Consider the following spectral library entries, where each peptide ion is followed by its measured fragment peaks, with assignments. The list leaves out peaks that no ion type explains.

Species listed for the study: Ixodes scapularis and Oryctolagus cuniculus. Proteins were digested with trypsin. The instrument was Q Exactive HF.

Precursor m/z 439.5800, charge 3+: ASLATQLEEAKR
101.072|295 immonium Q
131.082|667 a2
159.078|490 b2
175.120|572 y1
254.152|411 b3-18
272.162|142 b3
283.142|124 ATQ-18 internal
301.153|126 ATQ internal
373.215|127 y6^2+
374.253|247 y3
428.239|257 y7-18^2+
428.734|411 y7-17^2+
437.247|155 y7^2+
478.768|183 y8-18^2+
487.772|779 y8^2+
503.298|432 y4
514.285|456 y9-18^2+
523.289|890 y9^2+
579.831|228 y10^2+
614.337|156 y5-18
632.341|907 y5
745.425|999 y6
873.490|269 y7
974.535|174 y8
Assignment confidence: 99%